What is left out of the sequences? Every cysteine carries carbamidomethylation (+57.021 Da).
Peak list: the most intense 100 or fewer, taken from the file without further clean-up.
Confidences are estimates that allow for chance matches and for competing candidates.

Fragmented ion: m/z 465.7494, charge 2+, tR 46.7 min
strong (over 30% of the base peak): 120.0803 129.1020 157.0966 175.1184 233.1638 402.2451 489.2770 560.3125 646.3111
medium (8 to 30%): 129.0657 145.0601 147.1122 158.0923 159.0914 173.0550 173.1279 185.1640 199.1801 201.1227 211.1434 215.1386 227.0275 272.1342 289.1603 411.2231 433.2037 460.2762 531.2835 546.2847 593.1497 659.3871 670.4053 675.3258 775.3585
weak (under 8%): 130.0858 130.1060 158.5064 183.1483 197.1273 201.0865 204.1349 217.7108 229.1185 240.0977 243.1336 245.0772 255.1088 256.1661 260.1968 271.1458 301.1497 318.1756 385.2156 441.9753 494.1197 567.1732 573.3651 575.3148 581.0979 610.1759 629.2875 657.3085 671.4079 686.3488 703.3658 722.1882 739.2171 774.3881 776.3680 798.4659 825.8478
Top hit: (carb)-LVEIDNGK [90%]
Molecular formula: C39H67N11O15 | Calculated monoisotopic mass: 929.4818 Da | Precursor error: +2.6 ppm | Explained intensity: 25% | Bond coverage: 7 of 7 | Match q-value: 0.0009 | Neutral mass: 929.484 Da | Order not fixed by the main ion series: none
Assigned peaks:
| m/z | ion |
|---|---|
| 129.1020 | a1+ |
| 130.0858 | y1-NH3+ |
| 130.1060 | a1+ M+1 |
| 147.1122 | y1+ |
| 157.0966 | b1+ |
| 204.1349 | y2+ |
| 256.1661 | b2+ |
| 301.1497 | y3-NH3+ |
| 318.1756 | y3+ |
| 385.2156 | b3+ |
| 433.2037 | y4+ |
| 546.2847 | y5+ |
| 657.3085 | y6-H2O+ |
| 675.3258 | y6+ |
| 774.3881 | y7+ |

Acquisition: The sample was obtained from Homo sapiens. Peptides were produced with trypsin as the protease. The fragmentation method was HCD, and the measurements were made on Orbitrap Exploris 480.